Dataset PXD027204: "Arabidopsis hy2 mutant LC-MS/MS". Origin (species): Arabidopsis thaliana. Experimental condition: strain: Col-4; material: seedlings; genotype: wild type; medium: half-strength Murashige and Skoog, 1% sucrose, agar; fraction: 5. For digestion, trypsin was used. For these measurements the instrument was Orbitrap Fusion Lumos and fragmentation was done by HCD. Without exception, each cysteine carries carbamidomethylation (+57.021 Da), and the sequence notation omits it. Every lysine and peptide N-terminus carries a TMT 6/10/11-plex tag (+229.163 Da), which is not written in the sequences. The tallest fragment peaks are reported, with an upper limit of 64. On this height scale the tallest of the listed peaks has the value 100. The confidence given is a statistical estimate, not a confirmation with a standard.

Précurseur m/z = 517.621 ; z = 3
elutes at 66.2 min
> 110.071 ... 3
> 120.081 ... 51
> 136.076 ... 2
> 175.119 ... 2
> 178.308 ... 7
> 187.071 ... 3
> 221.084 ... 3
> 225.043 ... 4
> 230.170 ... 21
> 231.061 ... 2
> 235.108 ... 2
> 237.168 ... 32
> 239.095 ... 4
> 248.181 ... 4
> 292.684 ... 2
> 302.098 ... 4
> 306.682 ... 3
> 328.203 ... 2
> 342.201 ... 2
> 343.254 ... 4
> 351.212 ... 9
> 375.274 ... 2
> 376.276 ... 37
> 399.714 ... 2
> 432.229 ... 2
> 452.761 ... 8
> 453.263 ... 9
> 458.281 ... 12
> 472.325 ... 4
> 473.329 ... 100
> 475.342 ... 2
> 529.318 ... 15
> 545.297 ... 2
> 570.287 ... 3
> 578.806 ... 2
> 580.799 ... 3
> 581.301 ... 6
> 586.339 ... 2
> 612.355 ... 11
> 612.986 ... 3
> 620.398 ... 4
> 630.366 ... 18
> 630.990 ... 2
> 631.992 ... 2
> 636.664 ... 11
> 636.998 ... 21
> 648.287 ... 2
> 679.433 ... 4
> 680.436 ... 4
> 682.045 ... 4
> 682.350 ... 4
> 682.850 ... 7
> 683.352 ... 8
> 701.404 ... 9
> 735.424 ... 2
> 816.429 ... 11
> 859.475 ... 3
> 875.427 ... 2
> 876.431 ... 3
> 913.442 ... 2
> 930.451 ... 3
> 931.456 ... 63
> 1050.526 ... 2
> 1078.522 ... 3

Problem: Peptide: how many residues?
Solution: The peptide has 10 residues.

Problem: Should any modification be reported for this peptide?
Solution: Yes, the following: deamidation on N6.

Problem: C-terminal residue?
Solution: Lysine, K.

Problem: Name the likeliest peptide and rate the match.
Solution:
- LDATAN[Deamidated]DFPK [very strong, 99%]

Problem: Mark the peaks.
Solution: 120.081 Imm-F, 187.071 int(DA), 230.170 whole tag, 231.061 int(N[Deamidated]D), 237.168 y2²⁺, 302.098 int(AN[Deamidated]D), 343.254 b1, 376.276 y1, 458.281 b2, 473.329 y2, 529.318 b3, 612.355 b4-H2O, 620.398 y3, 630.366 b4, 701.404 b5, 735.424 y4, 816.429 b6, 913.442 b7-H2O, 931.456 b7, 1050.526 a8, 1078.522 b8